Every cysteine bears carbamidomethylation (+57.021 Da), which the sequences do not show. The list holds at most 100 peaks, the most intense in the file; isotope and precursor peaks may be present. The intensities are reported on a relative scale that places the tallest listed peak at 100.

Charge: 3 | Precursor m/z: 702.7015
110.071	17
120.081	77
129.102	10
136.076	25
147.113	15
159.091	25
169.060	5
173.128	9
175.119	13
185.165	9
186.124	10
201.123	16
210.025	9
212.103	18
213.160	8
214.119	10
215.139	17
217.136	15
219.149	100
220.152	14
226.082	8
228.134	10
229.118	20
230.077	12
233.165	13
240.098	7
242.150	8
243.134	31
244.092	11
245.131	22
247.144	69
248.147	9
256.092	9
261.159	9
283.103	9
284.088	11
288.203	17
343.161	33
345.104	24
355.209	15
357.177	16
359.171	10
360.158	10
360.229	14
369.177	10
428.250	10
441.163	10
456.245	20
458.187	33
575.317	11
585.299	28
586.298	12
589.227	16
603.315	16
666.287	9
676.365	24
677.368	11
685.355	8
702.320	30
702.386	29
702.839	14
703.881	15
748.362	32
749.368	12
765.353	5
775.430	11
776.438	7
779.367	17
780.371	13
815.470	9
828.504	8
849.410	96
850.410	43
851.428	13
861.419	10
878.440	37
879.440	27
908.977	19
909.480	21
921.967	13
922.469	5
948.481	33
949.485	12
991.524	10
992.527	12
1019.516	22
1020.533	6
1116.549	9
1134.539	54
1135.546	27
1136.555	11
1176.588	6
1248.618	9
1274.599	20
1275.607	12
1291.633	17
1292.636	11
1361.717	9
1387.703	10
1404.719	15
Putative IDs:
- VFLENVIR[Deamidated]DAVTYTEHAK, good
Modifications: citrullination on R8; Chemical formula: C95H148N24O30; Calculated monoisotopic mass: 2105.0793 Da; Precursor error: +1.6 ppm; Intensity explained: 60%; Bond coverage: 13 of 17; Protein's organism: Homo sapiens; Order taken from the database: V1-F2, E4-N5, T14-E15, H16-A17
Labelled peaks:
  110.071 H immonium
  120.081 F immonium
  129.102 y1-H2O
  136.076 Y immonium
  147.113 y1
  185.165 internal VI-CO
  186.124 internal NV-CO
  201.123 y2-NH3
  213.160 internal VI
  214.119 internal NV
  215.139 internal LE-CO
  219.149 a2
  220.152 a2 M+1
  226.082 internal EN-H2O
  233.165 internal FL-CO
  243.134 internal LE
  244.092 internal EN
  247.144 b2
  248.147 b2 M+1
  261.159 internal FL
  343.161 internal ENV
  355.209 y3
  357.177 internal LEN
  360.229 b3
  456.245 internal LENV
  575.317 a5
  585.299 y5
  586.298 y5 M+1
  603.315 b5
  685.355 b6-NH3
  748.362 y6
  749.368 y6 M+1
  815.470 b7
  849.410 y7
  850.410 y7 M+1
  921.967 y16-NH3++
  922.469 y16-NH3++ M+1
  948.481 y8
  949.485 y8 M+1
  1019.516 y9
  1134.539 y10
  1135.546 y10 M+1
  1136.555 y10 M+2
  1274.599 y11-NH3
  1275.607 y11-NH3 M+1
  1291.633 y11
  1292.636 y11 M+1
  1404.719 y12

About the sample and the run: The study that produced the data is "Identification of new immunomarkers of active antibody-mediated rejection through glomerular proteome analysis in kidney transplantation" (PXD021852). The sample was obtained from Homo sapiens. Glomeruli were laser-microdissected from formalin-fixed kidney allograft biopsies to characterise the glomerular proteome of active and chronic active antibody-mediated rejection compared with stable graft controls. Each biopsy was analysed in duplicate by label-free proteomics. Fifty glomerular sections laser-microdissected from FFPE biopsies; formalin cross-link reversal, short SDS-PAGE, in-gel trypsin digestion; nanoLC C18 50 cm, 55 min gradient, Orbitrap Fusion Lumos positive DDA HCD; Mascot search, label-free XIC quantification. Sample conditions: material: laser-microdissected glomeruli from FFPE kidney allograft biopsy. Protease for the digest: trypsin. Acquired on Orbitrap Fusion Lumos.